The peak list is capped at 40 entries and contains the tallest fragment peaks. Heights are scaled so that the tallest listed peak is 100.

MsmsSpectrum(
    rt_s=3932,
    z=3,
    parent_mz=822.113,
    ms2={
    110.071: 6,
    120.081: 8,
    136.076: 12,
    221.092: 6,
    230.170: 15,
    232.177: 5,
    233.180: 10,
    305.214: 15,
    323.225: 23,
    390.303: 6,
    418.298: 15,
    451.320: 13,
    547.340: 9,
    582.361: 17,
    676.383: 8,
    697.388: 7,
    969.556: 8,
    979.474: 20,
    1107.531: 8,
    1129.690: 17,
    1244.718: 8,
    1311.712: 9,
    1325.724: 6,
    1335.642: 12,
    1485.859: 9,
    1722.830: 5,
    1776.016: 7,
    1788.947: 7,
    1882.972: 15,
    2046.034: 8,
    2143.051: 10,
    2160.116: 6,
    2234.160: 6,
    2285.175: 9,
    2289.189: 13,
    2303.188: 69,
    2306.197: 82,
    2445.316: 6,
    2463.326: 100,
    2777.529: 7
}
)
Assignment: [+304.2071]-IEEGMDQIN[+0.9840]K[+304.2071]DMK[+304.2071]
Match confidence: 0.99
Modified residues: a TMTpro tag on the N-terminus, deamidation on N9, a TMTpro tag on K10 and a TMTpro tag on K13
Chemical formula: C87[13C]21H181N19[15N]6O34S2
Theoretical neutral mass: 2463.3171 Da
Intensity explained: 30%
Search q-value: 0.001
Protein match: Synaptosomal-associated protein 25 (Snap25, P60881)
Precursor neutral mass: 2463.317 Da
Stretches of unproven order: G4-D6
Peaks accounted for:
ion	m/z
tag ion	305.21
a1	390.30
b1	418.30
y1	451.32
b2	547.34
y2	582.36
b3	676.38
y3	697.39
b6	979.47
b7	1107.53
y4	1129.69
y5	1244.72
b9	1335.64
y7	1485.86
y10	1788.95
b11	1882.97

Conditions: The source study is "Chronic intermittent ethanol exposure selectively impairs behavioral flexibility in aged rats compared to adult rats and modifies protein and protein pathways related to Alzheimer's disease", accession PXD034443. Taxon: Rattus norvegicus. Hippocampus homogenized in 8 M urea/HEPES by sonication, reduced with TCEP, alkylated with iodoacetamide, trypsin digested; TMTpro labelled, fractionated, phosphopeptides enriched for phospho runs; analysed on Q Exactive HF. Experimental condition: material: hippocampus; time: aged (70 weeks old at start); tmt mix: ethanol gavage and water gavage rats; fraction: 19. Peptides were generated by digestion with trypsin. The instrument was Q Exactive HF.